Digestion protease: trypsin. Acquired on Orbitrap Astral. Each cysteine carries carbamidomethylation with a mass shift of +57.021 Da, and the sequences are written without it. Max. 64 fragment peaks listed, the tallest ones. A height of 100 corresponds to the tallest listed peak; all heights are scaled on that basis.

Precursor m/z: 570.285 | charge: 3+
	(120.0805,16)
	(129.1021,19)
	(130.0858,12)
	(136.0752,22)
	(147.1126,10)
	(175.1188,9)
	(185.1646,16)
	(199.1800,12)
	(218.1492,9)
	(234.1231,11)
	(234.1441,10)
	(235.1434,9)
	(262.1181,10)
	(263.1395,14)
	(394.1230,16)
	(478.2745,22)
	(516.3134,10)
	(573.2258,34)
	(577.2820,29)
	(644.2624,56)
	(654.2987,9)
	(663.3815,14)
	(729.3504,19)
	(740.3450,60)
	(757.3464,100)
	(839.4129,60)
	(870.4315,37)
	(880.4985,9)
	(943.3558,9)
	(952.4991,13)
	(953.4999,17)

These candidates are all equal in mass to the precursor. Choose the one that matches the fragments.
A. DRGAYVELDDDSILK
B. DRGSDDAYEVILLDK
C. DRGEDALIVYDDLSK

C, i.e. DRGEDALIVYDDLSK. Match counts for b and y ions: 1 for A, 1 for B and 10 for C.

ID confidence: 99%
Peak identities: 129.1021 is y1-H2O, 130.0858 is y1-NH3, 136.0752 is immonium Y, 147.1126 is y1, 234.1441 is y2, 235.1434 is int. VY-CO, 263.1395 is int. VY, 394.1230 is int. YDD, 573.2258 is b5, 577.2820 is y5, 644.2624 is b6, 729.3504 is b13-H2O^2, 740.3450 is y6, 757.3464 is b7, 839.4129 is y7, 870.4315 is b8, 952.4991 is y8